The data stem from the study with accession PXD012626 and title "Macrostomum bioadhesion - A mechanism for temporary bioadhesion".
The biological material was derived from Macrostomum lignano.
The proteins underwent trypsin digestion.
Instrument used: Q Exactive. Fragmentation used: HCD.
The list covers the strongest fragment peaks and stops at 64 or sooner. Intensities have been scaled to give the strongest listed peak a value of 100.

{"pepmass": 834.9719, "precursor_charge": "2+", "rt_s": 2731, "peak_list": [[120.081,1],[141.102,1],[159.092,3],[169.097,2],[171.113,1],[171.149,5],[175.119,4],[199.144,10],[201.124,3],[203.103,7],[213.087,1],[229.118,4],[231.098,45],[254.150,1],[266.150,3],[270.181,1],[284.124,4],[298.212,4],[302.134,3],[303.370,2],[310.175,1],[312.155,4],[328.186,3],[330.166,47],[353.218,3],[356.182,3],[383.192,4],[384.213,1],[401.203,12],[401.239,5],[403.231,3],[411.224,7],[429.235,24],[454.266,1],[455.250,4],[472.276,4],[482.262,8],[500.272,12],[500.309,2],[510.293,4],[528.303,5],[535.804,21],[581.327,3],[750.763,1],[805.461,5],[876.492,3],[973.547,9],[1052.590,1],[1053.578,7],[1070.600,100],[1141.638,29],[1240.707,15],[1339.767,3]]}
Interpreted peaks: 175.119 = y1 +R, 805.461 = y7, 876.492 = y8 +A, 973.547 = y9 +P, 1070.600 = y10 +P, 535.804 = y10++, 1141.638 = y11 +A, 1240.707 = y12 +V, 1339.767 = y13 +V, 231.098 = b2 +TE, 330.166 = b3 +V, 429.235 = b4 +V, 528.303 = b5 +V, 1052.590 = y10-H2O, 1053.578 = y10-NH3, 213.087 = b2-H2O, 312.155 = b3-H2O, 411.224 = b4-H2O, 510.293 = b5-H2O, 581.327 = b6-H2O, 203.103 = a2, 401.239 = a4, 500.309 = a5, 141.102 = int AP-CO, 169.097 = int AP, 171.113 = int VA, 171.149 = int VV-CO, 199.144 = int VV, 201.124 = int EV-CO, 229.118 = int EV, 266.150 = int APP, 270.181 = int VVA, 298.212 = int VVV, 310.175 = int EVV-H2O, 328.186 = int EVV
Peptide: TEVVVAPPAPYLASVR
Confidence: 0.99
Not ruled out: -
Mods: none
Chemical formula: C77H125N19O22
Share of listed intensity explained: 85%
Bonds covered: 9 of 15
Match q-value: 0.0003
Measured neutral mass: 1667.929 Da